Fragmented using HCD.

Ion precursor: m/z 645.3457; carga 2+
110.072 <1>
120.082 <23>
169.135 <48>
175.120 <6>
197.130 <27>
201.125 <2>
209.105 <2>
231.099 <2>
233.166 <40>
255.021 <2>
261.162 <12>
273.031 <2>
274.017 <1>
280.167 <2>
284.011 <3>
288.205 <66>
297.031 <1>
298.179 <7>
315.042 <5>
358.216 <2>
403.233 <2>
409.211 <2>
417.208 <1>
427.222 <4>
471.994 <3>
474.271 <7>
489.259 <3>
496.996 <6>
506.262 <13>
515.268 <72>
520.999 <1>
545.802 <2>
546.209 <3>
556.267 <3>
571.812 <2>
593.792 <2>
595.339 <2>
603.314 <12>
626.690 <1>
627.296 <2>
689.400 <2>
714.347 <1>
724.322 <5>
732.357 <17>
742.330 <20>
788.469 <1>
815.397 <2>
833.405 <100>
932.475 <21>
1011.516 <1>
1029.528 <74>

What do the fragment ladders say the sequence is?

The 2+ precursor at m/z 645.3457 corresponds to a neutral mass of 1288.677 Da.

y series (read from the C-terminus; start 19.018, water plus a proton):
y1 175.120: +156.102 = R
y2 288.205: +113.085 = L/I
y3 403.233: +115.028 = D
y4 474.271: +71.038 = A
y5 603.314: +129.043 = E
y6 732.357: +129.043 = E
y7 833.405: +101.048 = T
y8 932.475: +99.070 = V
y9 1029.528: +97.053 = P
Between the last y ion and the whole peptide (MH+): 260.16 = a gap, perhaps F + L/I

The b ladder begins at 1.007 (a proton) and is read from the N-terminus:
b2 261.162: +260.155 = a gap, perhaps F + L/I
b3 358.216: +97.054 = P

Result: [260.155 Da]PVTEEADLR, incomplete where a mass is shown. L = Leu or Ile.

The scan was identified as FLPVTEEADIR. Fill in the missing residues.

FL weighs 260.152, for the gap of 260.155.
Peptide mass: 1288.666 Da (calculated).

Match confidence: secure
Peak assignments:
| m/z | ion |
|---|---|
| 175.120 | y1 |
| 288.205 | y2 |
| 403.233 | y3 |
| 474.271 | y4 |
| 603.314 | y5 |
| 732.357 | y6 |
| 833.405 | y7 |
| 417.208 | y7 2+ |
| 932.475 | y8 |
| 1029.528 | y9 |
| 515.268 | y9 2+ |
| 571.812 | y10 2+ |
| 261.162 | b2 |
| 358.216 | b3 |
| 714.347 | y6-H2O |
| 815.397 | y7-H2O |
| 1011.516 | y9-H2O |
| 506.262 | y9-H2O 2+ |
| 233.166 | a2 |
| 169.135 | PV-CO internal |
| 197.130 | PV internal |
| 201.125 | VT internal |
| 231.099 | TE internal |
| 280.167 | PVT-H2O internal |
| 298.179 | PVT internal |
| 427.222 | PVTE internal |
| 556.267 | PVTEE internal |
| 120.082 | Imm-F |